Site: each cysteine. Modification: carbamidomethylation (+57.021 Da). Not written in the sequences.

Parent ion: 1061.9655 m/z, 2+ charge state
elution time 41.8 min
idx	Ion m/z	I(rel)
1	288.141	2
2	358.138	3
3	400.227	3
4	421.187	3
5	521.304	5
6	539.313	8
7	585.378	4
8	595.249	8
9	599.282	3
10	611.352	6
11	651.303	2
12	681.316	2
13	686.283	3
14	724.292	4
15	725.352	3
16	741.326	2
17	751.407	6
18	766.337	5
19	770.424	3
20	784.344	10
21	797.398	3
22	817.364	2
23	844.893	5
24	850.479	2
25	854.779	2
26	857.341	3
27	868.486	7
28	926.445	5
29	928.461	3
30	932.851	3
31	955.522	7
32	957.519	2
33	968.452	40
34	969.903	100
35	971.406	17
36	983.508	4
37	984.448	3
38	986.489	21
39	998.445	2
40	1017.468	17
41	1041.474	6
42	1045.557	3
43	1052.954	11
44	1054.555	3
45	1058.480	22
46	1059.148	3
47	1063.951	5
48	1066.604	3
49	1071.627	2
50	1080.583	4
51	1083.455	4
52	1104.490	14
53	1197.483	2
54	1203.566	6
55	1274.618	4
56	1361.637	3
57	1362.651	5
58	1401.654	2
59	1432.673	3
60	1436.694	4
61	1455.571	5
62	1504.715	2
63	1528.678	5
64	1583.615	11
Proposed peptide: ALPGSIEEEDPNFESSCNK
P(correct): 0.99
Lower-ranked matches: none found
Modifications: only the fixed ones | Chemical formula: C88H135N23O36S | Backbone bonds with an ion: 9 of 18 | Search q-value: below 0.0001 | Precursor neutral mass: 2121.916 Da | Order not shown by the fragments: A1-L2, P3-I6, P11-F13, C17-K19
Marked peaks: y3 = 421.187 | y5 = 595.249 | y6 = 724.292 | y10 = 1197.483 | y12 = 1455.571 | y17 2+ = 969.903 | b6 = 539.313 | b8 = 797.398 | b9 = 926.445 | b10 = 1041.474 | b14 = 1528.678 | b6-H2O = 521.304 | precursor-H2O 2+ = 1052.954

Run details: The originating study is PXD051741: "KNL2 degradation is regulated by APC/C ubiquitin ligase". This one is from Arabidopsis thaliana. Conditions of this sample: extract: IgG bead affinity purification, in-gel tryptic digest. The proteins were cleaved with trypsin. Run on maXis.